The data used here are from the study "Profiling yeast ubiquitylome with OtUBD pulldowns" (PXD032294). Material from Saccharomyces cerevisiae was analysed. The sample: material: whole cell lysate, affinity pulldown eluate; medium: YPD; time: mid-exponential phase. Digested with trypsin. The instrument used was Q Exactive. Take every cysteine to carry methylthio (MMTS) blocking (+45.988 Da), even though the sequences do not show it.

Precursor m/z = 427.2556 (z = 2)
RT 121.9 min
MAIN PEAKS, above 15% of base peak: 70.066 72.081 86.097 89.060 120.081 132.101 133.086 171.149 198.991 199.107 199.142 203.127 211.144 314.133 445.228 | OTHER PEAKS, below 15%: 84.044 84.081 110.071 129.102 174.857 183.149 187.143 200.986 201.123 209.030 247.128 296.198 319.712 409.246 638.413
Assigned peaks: 132.101 is y1+ +I | 247.128 is y2+ +D | 445.228 is y4+ +PT | 199.142 is b2+ +VV | 296.198 is b3+ +P | 171.149 is a2+ | 183.149 is internal PL-CO | 199.107 is internal PT | 211.144 is internal PL | 314.133 is internal PTD | 409.246 is internal PLPT | 70.066 is immonium P | 72.081 is immonium V | 86.097 is immonium L/I
Proposed peptide: VVPLPTDI
ID confidence: 98%
Modifications: none | Molecular formula: C40H68N8O12 | Error: +1.1 ppm | From protein: tRNA-dihydrouridine(20) synthase [NAD(P)+] (SMM1, P53720) | Protein positions: 377-384 | Precursor neutral mass: 852.497 Da